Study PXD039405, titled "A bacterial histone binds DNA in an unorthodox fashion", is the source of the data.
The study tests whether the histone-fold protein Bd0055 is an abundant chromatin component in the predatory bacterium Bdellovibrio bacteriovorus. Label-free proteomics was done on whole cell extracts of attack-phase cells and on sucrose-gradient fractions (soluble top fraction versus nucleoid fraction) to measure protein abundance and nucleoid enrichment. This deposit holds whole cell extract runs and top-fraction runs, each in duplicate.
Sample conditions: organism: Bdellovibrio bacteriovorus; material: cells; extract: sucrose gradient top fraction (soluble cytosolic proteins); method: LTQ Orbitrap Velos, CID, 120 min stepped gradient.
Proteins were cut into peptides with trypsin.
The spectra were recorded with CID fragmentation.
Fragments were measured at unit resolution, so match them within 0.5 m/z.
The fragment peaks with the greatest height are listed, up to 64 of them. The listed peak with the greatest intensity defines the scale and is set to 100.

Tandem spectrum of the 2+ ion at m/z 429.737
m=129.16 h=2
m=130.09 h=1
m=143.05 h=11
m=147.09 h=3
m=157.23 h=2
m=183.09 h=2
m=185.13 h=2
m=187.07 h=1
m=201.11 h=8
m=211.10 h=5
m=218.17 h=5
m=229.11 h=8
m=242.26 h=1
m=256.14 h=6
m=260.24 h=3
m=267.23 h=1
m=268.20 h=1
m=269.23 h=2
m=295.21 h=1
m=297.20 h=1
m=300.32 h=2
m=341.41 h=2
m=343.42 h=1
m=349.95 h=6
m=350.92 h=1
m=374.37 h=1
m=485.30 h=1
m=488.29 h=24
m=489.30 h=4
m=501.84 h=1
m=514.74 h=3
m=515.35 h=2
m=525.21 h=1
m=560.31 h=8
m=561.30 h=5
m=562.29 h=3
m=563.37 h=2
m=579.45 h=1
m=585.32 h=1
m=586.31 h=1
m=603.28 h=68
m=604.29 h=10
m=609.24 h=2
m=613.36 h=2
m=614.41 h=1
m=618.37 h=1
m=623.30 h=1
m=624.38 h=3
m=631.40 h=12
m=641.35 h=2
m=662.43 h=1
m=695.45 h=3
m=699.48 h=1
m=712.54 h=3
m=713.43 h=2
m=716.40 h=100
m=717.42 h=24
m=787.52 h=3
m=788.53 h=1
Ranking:
- AALDNGVAK	confident, 99%
Modifications: none | Elemental formula: C36H63N11O13 | Share of listed intensity explained: 73% | Bond coverage: 6 of 8 | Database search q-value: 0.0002 | From protein: Probable UDP-glucose 4-epimerase (Bd1678, Q6MMF5) | Position in protein: 109-117 | Taxon: Bdellovibrio bacteriovorus
Interpreted peaks: b2 143.05, y1 147.09, y2-NH3 201.11, y2 218.17, b3 256.14, y5 488.29, y5 13C 489.30, y6 603.28, y6 13C 604.29, a7 613.36, b7-NH3 624.38, b7 641.35, b8-NH3 695.45, y7 716.40, y7 13C 717.42, y8 787.52, y8 13C 788.53